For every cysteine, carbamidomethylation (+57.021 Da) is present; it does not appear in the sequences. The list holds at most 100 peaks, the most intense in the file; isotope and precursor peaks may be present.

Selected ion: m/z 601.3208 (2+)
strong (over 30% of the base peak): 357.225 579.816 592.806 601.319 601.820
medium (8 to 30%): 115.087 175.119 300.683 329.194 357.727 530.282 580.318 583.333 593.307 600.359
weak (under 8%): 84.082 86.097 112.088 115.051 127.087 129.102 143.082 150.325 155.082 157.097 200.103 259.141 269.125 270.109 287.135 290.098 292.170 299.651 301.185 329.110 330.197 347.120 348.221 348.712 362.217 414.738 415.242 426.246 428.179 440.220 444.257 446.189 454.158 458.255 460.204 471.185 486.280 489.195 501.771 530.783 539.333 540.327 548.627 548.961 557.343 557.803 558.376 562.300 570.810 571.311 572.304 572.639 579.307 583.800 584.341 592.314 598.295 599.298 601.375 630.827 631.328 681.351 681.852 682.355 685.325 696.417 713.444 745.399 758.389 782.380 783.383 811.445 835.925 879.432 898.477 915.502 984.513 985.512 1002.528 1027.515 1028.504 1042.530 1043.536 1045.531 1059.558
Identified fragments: 175.119 -> y1, 300.683 -> y5++, 713.444 -> y6, 357.225 -> y6++, 414.738 -> y7++, 915.502 -> y8, 458.255 -> y8++, 1002.528 -> y9, 501.771 -> y9++, 1059.558 -> y10, 530.282 -> y10++, 143.082 -> b1, 200.103 -> b2, 287.135 -> b3, 489.195 -> b5, 1027.515 -> b10, 486.280 -> y4-NH3, 583.333 -> y5-NH3, 292.170 -> y5-NH3++, 696.417 -> y6-NH3, 348.221 -> y6-H2O++, 348.712 -> y6-NH3++, 811.445 -> y7-NH3, 898.477 -> y8-NH3, 985.512 -> y9-NH3, 1042.530 -> y10-NH3, 269.125 -> b3-H2O, 471.185 -> b5-H2O, 115.087 -> a1, 259.141 -> a3, 592.314 -> precursor-H2O++, 592.806 -> precursor-NH3++, 601.319 -> precursor++, 290.098 -> int(SSD), 329.194 -> int(ATR), 347.120 -> int(GSSD), 426.246 -> int(PATR), 86.097 -> imm L/I, 112.088 -> imm R-NH3, 301.185 -> y5++ isotope, 330.197 -> int(ATR) isotope, 357.727 -> y6++ isotope, 415.242 -> y7++ isotope, 530.783 -> y10++ isotope, 584.341 -> y5-NH3 isotope, 593.307 -> precursor-NH3++ isotope, 601.820 -> precursor++ isotope, 1043.536 -> y10-NH3 isotope
Leading candidate: (carb)-VGSSDLPATRR [good]
Modified residues: carbamylation on the N-terminus
Formula: C48H84N18O18
Monoisotopic mass: 1200.6211 Da
Explained intensity: 68%
Bonds covered: 7 of 10
Taxon: Candidatus Nitrospira
Precursor neutral mass: 1200.627 Da

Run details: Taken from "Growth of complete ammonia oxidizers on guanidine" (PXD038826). Species: Candidatus Nitrospira inopinata. The digestion used trypsin. MS/MS on Q Exactive HF, fragmentation by HCD.